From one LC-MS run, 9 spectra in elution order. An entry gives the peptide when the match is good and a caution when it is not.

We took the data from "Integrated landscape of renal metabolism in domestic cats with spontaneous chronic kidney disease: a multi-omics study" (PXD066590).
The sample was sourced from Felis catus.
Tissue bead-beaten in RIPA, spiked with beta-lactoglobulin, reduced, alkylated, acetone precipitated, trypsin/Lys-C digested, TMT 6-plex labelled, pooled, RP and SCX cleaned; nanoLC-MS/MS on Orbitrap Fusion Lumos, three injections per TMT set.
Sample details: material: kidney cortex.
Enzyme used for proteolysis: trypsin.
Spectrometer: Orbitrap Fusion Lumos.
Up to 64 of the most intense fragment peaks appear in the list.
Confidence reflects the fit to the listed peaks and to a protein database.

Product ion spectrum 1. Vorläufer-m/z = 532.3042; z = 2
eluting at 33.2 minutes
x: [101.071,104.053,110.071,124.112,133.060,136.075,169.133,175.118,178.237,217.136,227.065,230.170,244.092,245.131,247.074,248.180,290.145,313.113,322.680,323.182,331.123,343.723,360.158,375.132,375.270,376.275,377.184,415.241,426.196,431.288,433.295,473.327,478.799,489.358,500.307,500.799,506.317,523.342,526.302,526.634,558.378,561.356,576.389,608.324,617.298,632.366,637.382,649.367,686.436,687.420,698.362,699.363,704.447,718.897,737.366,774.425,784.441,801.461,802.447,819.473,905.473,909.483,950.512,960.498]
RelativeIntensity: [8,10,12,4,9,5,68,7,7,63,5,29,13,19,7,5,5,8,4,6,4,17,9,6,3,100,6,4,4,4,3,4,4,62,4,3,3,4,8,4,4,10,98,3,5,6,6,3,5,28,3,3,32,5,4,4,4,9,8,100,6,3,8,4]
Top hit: LMDQSLK(tmt) (firm)
Fragment ions: Q immonium 101.07, M immonium 104.05, a2 217.14, whole tag 230.17, DQ internal 244.09, b2 245.13, MD internal 247.07, DQS-18 internal 313.11, DQS internal 331.12, y4-18^2+ 343.72, b3 360.16, MDQ internal 375.13, y1 376.28, y2 489.36, y3-18 558.38, y3 576.39, y4-18 686.44, y4-17 687.42, y4 704.45, y5-18 801.46, y5-17 802.45, y5 819.47, y6 950.51

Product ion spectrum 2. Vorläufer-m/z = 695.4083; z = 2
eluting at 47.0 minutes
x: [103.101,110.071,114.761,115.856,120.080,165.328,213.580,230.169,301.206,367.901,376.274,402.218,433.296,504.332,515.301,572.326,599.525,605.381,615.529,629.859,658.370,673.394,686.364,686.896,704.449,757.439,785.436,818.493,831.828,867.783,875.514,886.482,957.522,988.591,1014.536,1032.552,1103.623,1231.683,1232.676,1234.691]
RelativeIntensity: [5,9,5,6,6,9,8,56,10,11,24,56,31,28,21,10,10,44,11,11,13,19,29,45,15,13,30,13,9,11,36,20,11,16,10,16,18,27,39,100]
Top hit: (tmt)-GDLGNVTAGK(tmt) (firm)
Fragment ions: whole tag 230.17, y1 376.27, b2 402.22, y2 433.30, y3 504.33, b3 515.30, b4 572.33, y4 605.38, a5 658.37, b5 686.36, parent-17^2+ 686.90, y5 704.45, a6 757.44, b6 785.44, y6 818.49, y7 875.51, b7 886.48, b8 957.52, y8 988.59, b9 1014.54, y9 1103.62

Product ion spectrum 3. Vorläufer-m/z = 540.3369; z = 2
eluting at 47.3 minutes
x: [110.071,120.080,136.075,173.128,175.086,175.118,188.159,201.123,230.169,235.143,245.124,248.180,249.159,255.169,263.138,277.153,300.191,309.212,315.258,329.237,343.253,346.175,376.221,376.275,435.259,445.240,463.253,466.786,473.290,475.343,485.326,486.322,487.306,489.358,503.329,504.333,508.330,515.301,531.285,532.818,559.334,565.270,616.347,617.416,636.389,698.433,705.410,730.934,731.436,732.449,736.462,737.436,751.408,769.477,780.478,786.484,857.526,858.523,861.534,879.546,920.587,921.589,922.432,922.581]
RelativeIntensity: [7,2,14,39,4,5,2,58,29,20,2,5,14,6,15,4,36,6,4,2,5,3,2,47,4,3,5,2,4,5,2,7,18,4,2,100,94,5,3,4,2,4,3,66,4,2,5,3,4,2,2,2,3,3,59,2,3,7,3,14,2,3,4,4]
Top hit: SIVYIQK(tmt) (firm)
Fragment ions: Y immonium 136.08, a2 173.13, b2 201.12, whole tag 230.17, VY-28 internal 235.14, YI-28 internal 249.16, VY internal 263.14, YI internal 277.15, b3 300.19, IVY internal 376.22, y1 376.28, a4 435.26, b4-18 445.24, b4 463.25, y2-18 486.32, y2-17 487.31, y2 504.33, y3 617.42, y4 780.48, y5 879.55

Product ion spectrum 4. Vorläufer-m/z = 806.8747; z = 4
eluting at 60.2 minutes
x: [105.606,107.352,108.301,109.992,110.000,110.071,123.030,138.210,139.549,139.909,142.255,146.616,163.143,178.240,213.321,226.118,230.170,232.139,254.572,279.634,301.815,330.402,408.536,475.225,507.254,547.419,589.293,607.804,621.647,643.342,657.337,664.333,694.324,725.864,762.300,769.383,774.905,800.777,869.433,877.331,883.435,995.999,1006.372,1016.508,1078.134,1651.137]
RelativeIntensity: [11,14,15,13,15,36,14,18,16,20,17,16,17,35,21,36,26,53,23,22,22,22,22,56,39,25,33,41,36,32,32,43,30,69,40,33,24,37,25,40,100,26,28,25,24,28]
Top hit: (tmt)-FPDREENPVHSVEPQVQEN(deam)GDDAGDGR isolated at M+1 (good)
Fragment ions: H immonium 110.07, PQ internal 226.12, whole tag 230.17, y2 232.14, y5 475.23, b13^3+ 589.29, b8^2+ 607.80, b14^3+ 621.65, b9^2+ 657.34, b15^3+ 664.33, b10^2+ 725.86, y8 762.30, b11^2+ 769.38, y9 877.33, b13^2+ 883.44, b15^2+ 996.00, y10 1006.37

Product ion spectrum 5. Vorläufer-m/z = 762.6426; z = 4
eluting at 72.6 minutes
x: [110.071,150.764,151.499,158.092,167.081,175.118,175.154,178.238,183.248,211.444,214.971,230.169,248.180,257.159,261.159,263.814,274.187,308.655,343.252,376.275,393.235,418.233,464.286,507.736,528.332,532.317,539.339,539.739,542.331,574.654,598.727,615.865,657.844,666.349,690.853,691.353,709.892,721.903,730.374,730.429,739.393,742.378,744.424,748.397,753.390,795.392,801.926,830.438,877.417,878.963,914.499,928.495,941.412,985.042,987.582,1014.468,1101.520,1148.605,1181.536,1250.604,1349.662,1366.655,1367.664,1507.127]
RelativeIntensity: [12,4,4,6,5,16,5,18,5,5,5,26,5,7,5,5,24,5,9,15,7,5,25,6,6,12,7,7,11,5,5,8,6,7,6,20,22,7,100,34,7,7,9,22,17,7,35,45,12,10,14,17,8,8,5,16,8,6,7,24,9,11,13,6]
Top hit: (tmt)-QK(tmt)PDGVFQEDGPVIHQEM(ox)TGGFR isolated at M+1 (firm)
Fragment ions: H immonium 110.07, y1-17 158.09, y1 175.12, whole tag 230.17, b4^2+ 464.29, y9^2+ 539.74, b6^2+ 542.33, b7^2+ 615.87, b10^2+ 801.93, b11^2+ 830.44, y8-64 877.42, b12^2+ 878.96, b13^2+ 928.50, y8 941.41, b14^2+ 985.04, y9-64 1014.47

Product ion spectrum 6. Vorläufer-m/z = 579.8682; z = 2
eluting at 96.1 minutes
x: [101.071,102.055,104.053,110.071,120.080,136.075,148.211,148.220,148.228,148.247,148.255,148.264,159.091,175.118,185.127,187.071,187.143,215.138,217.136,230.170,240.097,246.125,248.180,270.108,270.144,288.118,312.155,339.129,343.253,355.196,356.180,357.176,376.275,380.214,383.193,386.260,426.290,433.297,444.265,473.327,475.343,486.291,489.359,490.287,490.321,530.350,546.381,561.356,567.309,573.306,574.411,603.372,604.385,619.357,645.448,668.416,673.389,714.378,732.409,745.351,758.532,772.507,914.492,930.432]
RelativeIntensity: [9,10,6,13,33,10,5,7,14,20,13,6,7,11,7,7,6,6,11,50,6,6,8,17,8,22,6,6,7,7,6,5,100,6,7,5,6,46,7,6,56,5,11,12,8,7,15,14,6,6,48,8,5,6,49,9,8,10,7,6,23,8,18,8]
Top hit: ADTLLAVVK(tmt) (firm)
Fragment ions: b2 187.07, whole tag 230.17, b3-18 270.11, b3 288.12, y1 376.28, b4-18 383.19, y2 475.34, b6-18 567.31, y3 574.41, y4 645.45, y5 758.53

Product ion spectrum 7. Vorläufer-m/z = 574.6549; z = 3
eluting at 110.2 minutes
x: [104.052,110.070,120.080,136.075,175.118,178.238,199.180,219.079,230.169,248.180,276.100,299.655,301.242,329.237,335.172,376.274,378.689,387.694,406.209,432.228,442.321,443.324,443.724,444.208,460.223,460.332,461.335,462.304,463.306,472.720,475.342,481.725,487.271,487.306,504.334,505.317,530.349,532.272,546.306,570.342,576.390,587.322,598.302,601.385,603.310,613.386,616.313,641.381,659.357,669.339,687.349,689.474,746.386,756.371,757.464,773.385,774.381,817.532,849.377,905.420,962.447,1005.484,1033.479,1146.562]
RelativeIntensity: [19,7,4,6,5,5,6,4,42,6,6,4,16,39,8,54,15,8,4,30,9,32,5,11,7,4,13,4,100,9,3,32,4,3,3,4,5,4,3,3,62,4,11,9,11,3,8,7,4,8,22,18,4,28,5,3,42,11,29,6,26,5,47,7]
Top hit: (tmt)-SDPSASMGALISK(tmt) (firm)
Fragment ions: M immonium 104.05, SM internal 219.08, whole tag 230.17, SMG internal 276.10, y1 376.27, b2 432.23, y2 463.31, y3 576.39, b4-18 598.30, b4 616.31, a5 659.36, b5-18 669.34, b5 687.35, y4 689.47, a6 746.39, b6-18 756.37, b6 774.38, y6 817.53, b7 905.42, b8 962.45, a9 1005.48, b9 1033.48, b10 1146.56

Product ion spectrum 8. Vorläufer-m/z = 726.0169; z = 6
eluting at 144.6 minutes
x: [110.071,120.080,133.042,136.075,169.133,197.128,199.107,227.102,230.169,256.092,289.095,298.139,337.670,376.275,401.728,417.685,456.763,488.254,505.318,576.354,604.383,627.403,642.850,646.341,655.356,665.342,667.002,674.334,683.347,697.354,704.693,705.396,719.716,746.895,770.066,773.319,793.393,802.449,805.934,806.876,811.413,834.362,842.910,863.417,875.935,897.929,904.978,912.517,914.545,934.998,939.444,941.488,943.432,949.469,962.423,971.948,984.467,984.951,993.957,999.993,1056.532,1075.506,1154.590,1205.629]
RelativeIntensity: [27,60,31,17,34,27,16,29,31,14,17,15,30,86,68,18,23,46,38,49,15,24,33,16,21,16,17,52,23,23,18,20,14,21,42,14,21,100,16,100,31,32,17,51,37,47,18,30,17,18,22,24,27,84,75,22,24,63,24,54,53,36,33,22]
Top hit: (tmt)-EEWC(cam)QIFDGTDAC(cam)VTPVLTFEEVTQHDHNK(tmt)ER isolated at M+2 (good)
Fragment ions: H immonium 110.07, F immonium 120.08, C(cam) immonium 133.04, whole tag 230.17, y5^2+ 456.76, b2 488.25, a3 646.34, y14^3+ 667.00, b3 674.33, y9^2+ 697.35, y15^3+ 704.69, y10^2+ 746.90, y17^3+ 770.07, y11^2+ 811.41, b4 834.36, y12^2+ 875.94, y5 912.52, y13^2+ 949.47, b5 962.42, y14^2+ 999.99, y15^2+ 1056.53, b6 1075.51, y17^2+ 1154.59

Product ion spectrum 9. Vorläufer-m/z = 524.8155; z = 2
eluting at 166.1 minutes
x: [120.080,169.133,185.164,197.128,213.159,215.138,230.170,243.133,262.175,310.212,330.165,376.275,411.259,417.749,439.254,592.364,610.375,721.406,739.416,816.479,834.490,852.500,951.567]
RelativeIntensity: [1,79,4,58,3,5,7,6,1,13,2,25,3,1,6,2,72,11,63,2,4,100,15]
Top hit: no reliable match